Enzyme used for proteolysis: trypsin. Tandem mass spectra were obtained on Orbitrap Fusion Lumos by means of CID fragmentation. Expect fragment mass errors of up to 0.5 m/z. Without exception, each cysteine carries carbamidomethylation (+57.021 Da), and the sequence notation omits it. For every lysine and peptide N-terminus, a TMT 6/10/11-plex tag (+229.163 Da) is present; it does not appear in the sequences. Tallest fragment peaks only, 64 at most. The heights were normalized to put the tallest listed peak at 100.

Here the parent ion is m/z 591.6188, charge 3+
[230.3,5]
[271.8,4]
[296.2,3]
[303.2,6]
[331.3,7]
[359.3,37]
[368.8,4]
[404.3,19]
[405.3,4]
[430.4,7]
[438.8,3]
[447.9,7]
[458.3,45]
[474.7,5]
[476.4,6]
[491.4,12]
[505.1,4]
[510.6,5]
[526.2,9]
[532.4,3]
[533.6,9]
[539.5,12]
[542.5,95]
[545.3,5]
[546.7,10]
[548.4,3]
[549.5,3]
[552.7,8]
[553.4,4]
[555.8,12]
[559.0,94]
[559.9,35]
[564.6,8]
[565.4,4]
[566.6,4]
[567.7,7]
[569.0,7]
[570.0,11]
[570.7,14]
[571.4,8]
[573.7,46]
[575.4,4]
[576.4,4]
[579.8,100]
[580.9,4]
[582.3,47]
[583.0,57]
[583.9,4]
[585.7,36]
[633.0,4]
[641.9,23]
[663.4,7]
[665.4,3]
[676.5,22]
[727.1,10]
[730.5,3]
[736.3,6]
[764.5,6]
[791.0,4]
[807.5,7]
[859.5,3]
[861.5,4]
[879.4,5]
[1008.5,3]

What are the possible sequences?
* SSSSSAASDTATSTQR	0.99

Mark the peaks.
303.2: y(2)
404.3: y(3) or b(2)
447.9: b(8)++
491.4: y(4) or b(3)
546.7: b(10)-H2O++ or y(11)-NH3++
555.8: b(10)++
582.3: b(11)-H2O++
585.7: parent-H2O+++
641.9: y(13)++ or b(12)++
663.4: y(6)
665.4: b(5)
676.5: b(13)-H2O++ or y(14)-H2O++
727.1: b(14)-H2O++
764.5: y(7)
807.5: b(7)
879.4: y(8)

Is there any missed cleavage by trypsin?
The peptide contains none.

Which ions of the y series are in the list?
y2, y6, y7 and y8.

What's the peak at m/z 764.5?
m/z 764.5, ion y(7), the last 7 residues (TATSTQR), charge 1+.

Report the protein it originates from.
RNA-binding protein 15 (RBM15, Q96T37), residues 871 to 886.